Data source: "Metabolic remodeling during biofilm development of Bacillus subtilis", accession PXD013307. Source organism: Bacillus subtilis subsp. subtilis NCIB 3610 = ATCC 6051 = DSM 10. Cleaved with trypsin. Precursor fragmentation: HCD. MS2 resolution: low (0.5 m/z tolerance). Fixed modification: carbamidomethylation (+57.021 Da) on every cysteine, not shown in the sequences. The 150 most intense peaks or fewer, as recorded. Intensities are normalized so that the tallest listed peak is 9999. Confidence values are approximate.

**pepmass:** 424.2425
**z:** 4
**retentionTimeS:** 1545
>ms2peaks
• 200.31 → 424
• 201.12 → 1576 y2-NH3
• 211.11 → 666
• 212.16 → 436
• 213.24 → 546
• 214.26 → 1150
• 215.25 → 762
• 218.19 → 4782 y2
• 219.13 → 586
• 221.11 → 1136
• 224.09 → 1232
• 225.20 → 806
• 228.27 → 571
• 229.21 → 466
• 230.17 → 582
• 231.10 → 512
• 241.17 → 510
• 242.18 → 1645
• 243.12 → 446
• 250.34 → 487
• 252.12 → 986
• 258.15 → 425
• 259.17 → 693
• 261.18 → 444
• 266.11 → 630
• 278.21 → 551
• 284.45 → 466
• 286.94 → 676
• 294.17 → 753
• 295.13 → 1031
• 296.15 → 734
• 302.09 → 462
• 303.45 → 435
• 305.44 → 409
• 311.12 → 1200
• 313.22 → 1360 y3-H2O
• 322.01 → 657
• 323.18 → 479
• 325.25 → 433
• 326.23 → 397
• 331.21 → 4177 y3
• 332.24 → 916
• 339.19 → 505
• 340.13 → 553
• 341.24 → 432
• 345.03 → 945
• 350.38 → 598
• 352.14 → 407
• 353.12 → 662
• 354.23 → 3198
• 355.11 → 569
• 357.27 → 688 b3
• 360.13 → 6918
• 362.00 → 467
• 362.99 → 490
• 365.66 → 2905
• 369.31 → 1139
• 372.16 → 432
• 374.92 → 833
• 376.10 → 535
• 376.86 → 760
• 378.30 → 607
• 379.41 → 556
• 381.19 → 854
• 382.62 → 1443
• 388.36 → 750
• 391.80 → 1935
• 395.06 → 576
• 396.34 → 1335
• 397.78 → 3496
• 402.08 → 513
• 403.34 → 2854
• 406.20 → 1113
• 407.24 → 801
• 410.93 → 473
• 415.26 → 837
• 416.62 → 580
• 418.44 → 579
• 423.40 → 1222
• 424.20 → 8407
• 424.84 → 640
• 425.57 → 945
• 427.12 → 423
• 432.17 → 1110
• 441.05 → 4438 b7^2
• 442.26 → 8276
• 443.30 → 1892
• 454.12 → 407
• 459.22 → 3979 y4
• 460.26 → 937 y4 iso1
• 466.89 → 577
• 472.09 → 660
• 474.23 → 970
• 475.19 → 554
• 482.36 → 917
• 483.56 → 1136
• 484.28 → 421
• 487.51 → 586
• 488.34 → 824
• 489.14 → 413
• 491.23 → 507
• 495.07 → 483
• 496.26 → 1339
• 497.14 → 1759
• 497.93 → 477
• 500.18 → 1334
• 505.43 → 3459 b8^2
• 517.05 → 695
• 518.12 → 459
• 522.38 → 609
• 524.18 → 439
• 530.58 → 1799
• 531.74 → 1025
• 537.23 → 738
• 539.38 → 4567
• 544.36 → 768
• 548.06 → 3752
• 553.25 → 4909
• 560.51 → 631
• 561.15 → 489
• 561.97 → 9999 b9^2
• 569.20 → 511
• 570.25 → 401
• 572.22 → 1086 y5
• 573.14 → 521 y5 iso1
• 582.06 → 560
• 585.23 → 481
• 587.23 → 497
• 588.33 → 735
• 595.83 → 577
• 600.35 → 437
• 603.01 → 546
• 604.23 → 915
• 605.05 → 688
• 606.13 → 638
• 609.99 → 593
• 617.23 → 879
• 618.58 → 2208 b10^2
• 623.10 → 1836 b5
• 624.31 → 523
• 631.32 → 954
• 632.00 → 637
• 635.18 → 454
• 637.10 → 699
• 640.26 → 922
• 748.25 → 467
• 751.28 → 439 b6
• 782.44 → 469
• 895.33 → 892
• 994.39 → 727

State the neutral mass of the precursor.
1692.941 Da, i.e. (m/z − 1.00728) × 4.

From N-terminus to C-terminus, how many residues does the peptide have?
14 residues long.

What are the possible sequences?
#1 KVEEHKEELIQLAK (99%)

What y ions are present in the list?
y2, y3, y4 and y5.

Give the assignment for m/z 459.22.
For m/z 459.22, the assignment is y4: the last 4 residues (QLAK), charge 1+.

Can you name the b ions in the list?
b3, b5, b6, b7, b8, b9 and b10.

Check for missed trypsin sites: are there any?
2: after K1 and K6.